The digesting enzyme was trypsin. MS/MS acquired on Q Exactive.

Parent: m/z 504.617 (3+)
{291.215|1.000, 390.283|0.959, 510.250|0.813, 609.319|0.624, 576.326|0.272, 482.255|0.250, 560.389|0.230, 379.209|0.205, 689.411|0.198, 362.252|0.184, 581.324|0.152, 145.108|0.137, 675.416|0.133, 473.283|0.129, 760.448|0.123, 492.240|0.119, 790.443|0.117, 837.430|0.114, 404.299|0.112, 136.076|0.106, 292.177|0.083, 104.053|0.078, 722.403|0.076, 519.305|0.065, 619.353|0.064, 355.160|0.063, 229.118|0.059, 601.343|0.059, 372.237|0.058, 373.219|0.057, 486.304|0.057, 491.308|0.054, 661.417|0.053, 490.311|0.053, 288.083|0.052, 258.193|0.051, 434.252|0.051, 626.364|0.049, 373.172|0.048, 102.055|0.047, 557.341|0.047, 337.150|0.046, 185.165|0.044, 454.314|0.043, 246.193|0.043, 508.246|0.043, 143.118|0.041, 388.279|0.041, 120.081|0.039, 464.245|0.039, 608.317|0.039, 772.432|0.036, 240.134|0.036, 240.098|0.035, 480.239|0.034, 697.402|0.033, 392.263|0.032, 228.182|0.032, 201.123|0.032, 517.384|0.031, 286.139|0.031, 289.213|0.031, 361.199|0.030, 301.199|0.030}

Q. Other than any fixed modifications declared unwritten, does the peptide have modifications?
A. Yes, as follows: an iTRAQ 4-plex tag on the N-terminus, deamidation on N7 and an iTRAQ 4-plex tag on K11.

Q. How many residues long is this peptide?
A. The peptide has 11 residues.

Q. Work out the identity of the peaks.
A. 291.215 = y1, 390.283 = y2, 560.389 = y4, 675.416 = y5, 790.443 = y6, 292.177 = b1, 379.209 = b2, 510.250 = b3, 609.319 = b4, 722.403 = b5, 837.430 = b6, 772.432 = y6-H2O, 361.199 = b2-H2O, 492.240 = b3-H2O, 482.255 = a3, 581.324 = a4, 201.123 = internal-ID-CO, 229.118 = internal-ID, 286.139 = internal-N(+0.98)GI, 288.083 = internal-DN(+0.98)G, 104.053 = imm(M), 120.081 = imm(F), 145.108 = tag ion

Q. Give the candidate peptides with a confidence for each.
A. (+144.10)-FSMVIDN(+0.98)GIVK(+144.10)
Confidence: very strong, 99%
Alternatives: n/a

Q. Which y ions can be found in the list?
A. y1, y2, y4, y5 and y6.

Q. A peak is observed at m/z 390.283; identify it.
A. mz=390.283; ion=y2; description=the last 2 residues (VK), charge 1+